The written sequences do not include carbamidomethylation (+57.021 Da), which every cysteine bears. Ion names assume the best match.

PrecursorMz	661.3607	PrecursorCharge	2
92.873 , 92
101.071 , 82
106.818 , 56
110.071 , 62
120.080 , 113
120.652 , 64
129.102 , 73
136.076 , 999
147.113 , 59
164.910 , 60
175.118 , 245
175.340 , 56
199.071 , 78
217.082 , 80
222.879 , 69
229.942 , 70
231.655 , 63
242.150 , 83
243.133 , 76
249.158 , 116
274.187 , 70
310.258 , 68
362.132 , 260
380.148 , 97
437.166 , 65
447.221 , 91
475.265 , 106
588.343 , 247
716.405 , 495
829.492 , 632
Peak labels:
m/z 101.071: Imm-Q
m/z 136.076: Imm-Y
m/z 175.118: y1
m/z 199.071: b2-H2O
m/z 217.082: b2
m/z 242.150: internal LQ
m/z 274.187: y2
m/z 362.132: b3-H2O
m/z 380.148: b3
m/z 475.265: y4
m/z 588.343: y5
m/z 716.405: y6
m/z 829.492: y7
Likeliest peptide: ESYILQISNVR [confident]
Modifications: none
Theoretical neutral mass: 1320.7038 Da
Precursor mass error: +2.3 ppm
Intensity explained: 74%
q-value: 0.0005
Source protein: Erythroid membrane-associated protein (Ermap, Q9JLN5)
Residues: 104-114
Observed mass: 1320.707 Da

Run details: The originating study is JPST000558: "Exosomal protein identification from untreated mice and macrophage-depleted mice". Sample organism: Mus musculus. Conditions of this sample: material: plasma-derived exosomes; treatment: macrophage depletion. The digestion used trypsin. MS/MS acquired on Q Exactive.